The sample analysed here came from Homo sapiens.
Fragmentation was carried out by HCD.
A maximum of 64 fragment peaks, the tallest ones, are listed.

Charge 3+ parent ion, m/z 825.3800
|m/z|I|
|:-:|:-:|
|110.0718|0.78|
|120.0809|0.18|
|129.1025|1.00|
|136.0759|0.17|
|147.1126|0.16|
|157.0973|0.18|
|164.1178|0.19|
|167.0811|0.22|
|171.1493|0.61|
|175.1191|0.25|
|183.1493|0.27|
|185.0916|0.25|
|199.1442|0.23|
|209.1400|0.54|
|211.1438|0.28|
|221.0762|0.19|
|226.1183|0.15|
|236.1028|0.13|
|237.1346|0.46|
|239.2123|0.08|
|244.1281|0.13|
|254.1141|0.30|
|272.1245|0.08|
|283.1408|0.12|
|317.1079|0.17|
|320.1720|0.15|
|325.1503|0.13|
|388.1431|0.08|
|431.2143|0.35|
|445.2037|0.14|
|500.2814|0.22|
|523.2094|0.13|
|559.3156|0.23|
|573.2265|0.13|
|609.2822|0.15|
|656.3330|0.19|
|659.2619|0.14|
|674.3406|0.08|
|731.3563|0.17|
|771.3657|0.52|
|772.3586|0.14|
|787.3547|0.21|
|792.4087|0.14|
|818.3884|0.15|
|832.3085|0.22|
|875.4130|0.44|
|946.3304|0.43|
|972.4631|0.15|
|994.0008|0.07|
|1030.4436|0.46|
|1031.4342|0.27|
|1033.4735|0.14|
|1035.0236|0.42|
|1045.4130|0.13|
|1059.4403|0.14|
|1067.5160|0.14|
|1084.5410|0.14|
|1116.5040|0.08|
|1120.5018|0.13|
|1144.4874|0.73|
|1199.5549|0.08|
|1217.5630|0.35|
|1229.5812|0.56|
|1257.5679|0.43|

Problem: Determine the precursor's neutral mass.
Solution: Neutral mass = 3 × (m/z − 1.00728) = 2473.118 Da.

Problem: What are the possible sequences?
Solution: VVGDREN(deam)GSDNLPSSAGSGDKPLSD (99%)

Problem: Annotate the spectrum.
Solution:
221.0762 → y2+
431.2143 → y4+
559.3156 → y5+
674.3406 → y6+
731.3563 → y7+
818.3884 → y8+
875.4130 → y9+
1033.4735 → y11+
1120.5018 → y12+
1217.5630 → y13+
609.2822 → y13++
199.1442 → b2+
656.3330 → b6+
771.3657 → b7+
1030.4436 → b10+
1144.4874 → b11+
1257.5679 → b12+
1199.5549 → y13-H2O+
171.1493 → a2+
1229.5812 → a12+
272.1245 → internal VGD
317.1079 → internal SDN

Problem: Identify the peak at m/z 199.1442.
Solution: m/z 199.1442 = b2+; the first 2 residues (VV), charge 1+.